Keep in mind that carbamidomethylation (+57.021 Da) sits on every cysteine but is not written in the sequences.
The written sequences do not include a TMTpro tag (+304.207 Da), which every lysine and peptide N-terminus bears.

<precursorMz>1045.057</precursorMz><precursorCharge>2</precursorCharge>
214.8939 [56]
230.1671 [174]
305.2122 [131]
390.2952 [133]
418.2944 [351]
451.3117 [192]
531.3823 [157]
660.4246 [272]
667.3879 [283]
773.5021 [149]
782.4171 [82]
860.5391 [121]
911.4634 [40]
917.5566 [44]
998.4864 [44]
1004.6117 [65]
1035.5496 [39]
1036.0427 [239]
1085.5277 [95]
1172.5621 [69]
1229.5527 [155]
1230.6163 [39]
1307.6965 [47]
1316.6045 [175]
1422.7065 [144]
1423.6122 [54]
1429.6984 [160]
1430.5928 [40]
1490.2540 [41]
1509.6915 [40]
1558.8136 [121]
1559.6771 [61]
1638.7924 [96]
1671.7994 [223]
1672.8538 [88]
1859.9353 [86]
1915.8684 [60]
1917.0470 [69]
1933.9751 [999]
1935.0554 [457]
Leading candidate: ILELSGSSSEDSEK
Posterior probability: 99%
Runners-up: none in contention
Formula: C76[13C]14H151N17[15N]4O34
Theoretical neutral mass: 2088.1083 Da
Share of listed intensity explained: 59%
Backbone bonds with an ion: 12 of 13
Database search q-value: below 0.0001
Protein match: DNA-dependent protein kinase catalytic subunit (PRKDC, P78527)
Taxon: Homo sapiens
Observed mass: 2088.099 Da
Fragment annotation:
* 418.2944 = b1
* 667.3879 = y3
* 660.4246 = b3
* 1036.0427 = precursor-H2O++
* 1671.7994 = y13
* 451.3117 = y1
* 1316.6045 = y10
* 1429.6984 = y11
* 531.3823 = b2
* 1229.5527 = y9
* 773.5021 = b4
* 1422.7065 = b11
* 390.2952 = a1
* 305.2122 = tag ion
* 860.5391 = b5
* 1638.7924 = b13
* 1085.5277 = y7
* 782.4171 = y4
* 1172.5621 = y8
* 1004.6117 = b7
* 1307.6965 = b10
* 917.5566 = b6
* 998.4864 = y6
* 911.4634 = y5

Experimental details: The study covers Homo sapiens and Bos taurus. Sample conditions: strain: Expi293; material: cell line tryptic peptides; treatment: Tris quench. The proteins underwent trypsin digestion. Instrument used: Orbitrap Ascend. Fragmentation used: HCD.